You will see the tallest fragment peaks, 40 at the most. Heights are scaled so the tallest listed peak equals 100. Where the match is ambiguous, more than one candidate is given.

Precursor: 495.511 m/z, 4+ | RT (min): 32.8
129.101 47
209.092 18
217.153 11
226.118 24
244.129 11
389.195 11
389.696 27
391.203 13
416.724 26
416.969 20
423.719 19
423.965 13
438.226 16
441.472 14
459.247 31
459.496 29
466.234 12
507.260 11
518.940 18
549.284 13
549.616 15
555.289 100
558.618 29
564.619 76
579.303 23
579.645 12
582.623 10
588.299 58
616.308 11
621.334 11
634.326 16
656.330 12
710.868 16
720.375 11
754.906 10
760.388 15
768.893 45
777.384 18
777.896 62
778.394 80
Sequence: DKFKDC[+57.0215]HLARVPSHAVV (90%)
Mods: carbamidomethylation on C6
Elemental formula: C87H139N27O24S
Calculated mass: 1978.0207 Da
Backbone bonds with an ion: 6 of 16
Protein match: Lactotransferrin (LTF, P02788)
Position in protein: 259-275
Taxon: Homo sapiens
Neutral mass: 1978.015 Da
Order not shown by the fragments: D1-K2, K4-D5, C6-S13
What each peak is:
778.394 → b13^2 M+1
564.619 → b14^3
777.896 → b13^2
588.299 → b15^3
768.893 → b13-18^2
226.118 → b2-18
579.303 → y15^3
518.940 → b13^3
634.326 → b5
391.203 → b3
244.129 → b2
217.153 → y2
616.308 → b5-18

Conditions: The material is from Homo sapiens. The sample: material: tear fluid; extract: endogenous peptides (10 kDa filtrate). Was there a digestion step? No, the peptides were measured without protease treatment. Instrument: Orbitrap Eclipse, HCD.